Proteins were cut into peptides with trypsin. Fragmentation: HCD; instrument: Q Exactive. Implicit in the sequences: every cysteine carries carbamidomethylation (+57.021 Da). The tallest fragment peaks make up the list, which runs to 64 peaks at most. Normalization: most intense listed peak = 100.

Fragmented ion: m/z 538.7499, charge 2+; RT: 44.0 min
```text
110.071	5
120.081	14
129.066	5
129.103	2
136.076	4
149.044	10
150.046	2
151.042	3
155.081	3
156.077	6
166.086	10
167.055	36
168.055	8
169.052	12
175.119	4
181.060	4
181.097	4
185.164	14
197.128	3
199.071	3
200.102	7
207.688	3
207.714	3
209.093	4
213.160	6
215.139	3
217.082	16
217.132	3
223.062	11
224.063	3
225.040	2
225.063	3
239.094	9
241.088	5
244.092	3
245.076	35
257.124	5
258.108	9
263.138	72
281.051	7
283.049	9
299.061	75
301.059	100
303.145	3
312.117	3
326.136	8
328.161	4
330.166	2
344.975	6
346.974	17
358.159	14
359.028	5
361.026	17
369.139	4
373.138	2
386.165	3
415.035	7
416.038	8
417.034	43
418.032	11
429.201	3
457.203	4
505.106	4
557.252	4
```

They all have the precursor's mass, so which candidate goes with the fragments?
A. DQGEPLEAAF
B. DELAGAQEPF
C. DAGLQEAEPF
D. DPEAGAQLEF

Answer: B (DELAGAQEPF). Ion matches (b and y): 2 for A, 6 for B, 3 for C and 1 for D.

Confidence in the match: confident, 99%
Explained peaks:
  120.08 imm(F)
  166.09 y1
  200.10 internal-AGA
  217.08 a2
  245.08 b2
  257.12 internal-GAQ
  263.14 y2
  328.16 internal-AGAQ
  330.17 a3
  358.16 b3
  386.17 internal-GAQE
  429.20 b4
  557.25 b6